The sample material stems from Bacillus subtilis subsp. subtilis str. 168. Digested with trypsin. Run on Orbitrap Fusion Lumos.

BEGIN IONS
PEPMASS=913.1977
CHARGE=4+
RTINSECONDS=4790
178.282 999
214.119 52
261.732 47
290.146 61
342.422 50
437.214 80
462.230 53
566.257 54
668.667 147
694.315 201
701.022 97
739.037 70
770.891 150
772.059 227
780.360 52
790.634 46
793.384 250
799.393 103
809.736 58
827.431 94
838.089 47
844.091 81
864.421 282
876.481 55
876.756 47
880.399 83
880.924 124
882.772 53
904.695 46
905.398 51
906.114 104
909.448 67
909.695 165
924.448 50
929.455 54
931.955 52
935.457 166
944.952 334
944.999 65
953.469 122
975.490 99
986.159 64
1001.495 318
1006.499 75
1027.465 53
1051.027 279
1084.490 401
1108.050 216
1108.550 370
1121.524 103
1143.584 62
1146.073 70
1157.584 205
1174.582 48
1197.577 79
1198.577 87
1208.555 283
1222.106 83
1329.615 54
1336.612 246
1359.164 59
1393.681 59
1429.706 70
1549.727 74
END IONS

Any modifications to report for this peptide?
No, none to report.

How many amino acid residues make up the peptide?
The peptide has 31 residues.

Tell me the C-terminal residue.
Arginine (R).

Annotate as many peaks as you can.
1108.550 b(18)++ 13C, 944.952 b(15)++, 1001.495 b(16)++, 1208.555 y(11)+, 864.421 y(7)+, 1051.027 b(17)++, 793.384 y(6)+, 1336.612 y(12)+, 772.059 b(19)+++, 1108.050 b(18)++, 1157.584 b(19)++, 694.315 y(5)+, 935.457 y(8)+, 880.924 b(14)++, 1121.524 y(10)+, 799.393 b(13)++, 975.490 b(8)+, 701.022 b(17)+++, 437.214 y(3)+, 1006.499 y(9)+, 1549.727 y(14)+, 739.037 b(18)+++, 986.159 b(26)+++, 290.146 y(2)+, 1393.681 b(11)+, 929.455 b(24)+++, 566.257 y(4)+, 214.119 int. VN

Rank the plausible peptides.
RLAYEINDFRDGFYQIVNVQSDAAAVQEFDR
Probability: 0.99
Other candidates: none close

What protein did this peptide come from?
Small ribosomal subunit protein bS6 (rpsF, P21468), residues 47 to 77.

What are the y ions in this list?
y2, y3, y4, y5, y6, y7, y8, y9, y10, y11, y12 and y14.

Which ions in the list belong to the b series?
b8, b11, b13, b14, b15, b16, b17, b18, b19, b24 and b26.